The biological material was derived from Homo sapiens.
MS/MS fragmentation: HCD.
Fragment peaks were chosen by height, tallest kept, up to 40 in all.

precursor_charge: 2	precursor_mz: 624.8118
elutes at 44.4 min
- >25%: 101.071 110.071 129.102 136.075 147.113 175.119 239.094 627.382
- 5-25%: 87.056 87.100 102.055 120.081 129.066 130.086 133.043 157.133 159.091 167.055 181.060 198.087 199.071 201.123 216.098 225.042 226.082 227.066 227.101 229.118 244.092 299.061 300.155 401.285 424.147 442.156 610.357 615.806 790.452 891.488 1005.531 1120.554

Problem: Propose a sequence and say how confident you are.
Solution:
#1 QDNTYPEILR [99%]

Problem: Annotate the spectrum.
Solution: immonium N (87.06), a1 (101.07), immonium E (102.06), immonium Y (136.08), y1 (175.12), a2 (216.10), b2-H2O (226.08), b2-NH3 (227.07), internal PE (227.10), b2 (244.09), y3 (401.29), b4-NH3 (442.16), y5-NH3 (610.36), parent-H2O^2+ (615.81), y5 (627.38), y6 (790.45), y7 (891.49), y8 (1005.53), y9 (1120.55)

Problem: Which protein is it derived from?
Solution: ATP-dependent RNA helicase DHX15 (DHX15, O43143), residues 495 to 504.

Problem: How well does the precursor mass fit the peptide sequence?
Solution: The calculated m/z comes out at 624.8146, for an error of -4.5 ppm.

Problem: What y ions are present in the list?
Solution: y1, y3, y5, y6, y7, y8 and y9.